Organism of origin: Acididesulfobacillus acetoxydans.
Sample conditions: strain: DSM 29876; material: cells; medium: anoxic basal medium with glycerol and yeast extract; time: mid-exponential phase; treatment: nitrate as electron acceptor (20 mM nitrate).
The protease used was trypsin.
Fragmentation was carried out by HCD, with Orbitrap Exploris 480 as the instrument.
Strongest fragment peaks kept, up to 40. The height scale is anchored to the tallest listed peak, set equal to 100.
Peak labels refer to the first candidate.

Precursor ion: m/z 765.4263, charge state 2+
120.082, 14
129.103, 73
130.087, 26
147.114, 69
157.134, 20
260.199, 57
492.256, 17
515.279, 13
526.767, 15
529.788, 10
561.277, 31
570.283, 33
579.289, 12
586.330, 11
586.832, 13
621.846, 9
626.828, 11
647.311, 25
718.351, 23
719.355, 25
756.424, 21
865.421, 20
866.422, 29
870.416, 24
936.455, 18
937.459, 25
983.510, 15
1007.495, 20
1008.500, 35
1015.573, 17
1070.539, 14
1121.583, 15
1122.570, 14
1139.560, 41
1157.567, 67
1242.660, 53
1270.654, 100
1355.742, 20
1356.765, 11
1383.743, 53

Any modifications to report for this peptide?
None.

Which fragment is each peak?
129.103,y1-18
130.087,y1-17
147.114,y1
260.199,y2
492.256,b8^2
515.279,b4
526.767,b9-18^2
570.283,b10-18^2
579.289,b10^2
626.828,b11-18^2
756.424,p-18^2
870.416,b7
983.510,b8
1015.573,y9
1070.539,b9
1139.560,b10-18
1157.567,b10
1242.660,a11
1270.654,b11
1355.742,a12
1383.743,b12

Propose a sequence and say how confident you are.
MNLRPEEISSIIK
Confidence: 0.99

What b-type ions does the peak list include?
b4, b7, b8, b9, b10, b11 and b12.

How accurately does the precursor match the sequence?
The m/z should be 765.4214 in theory, so the error is +6.4 ppm.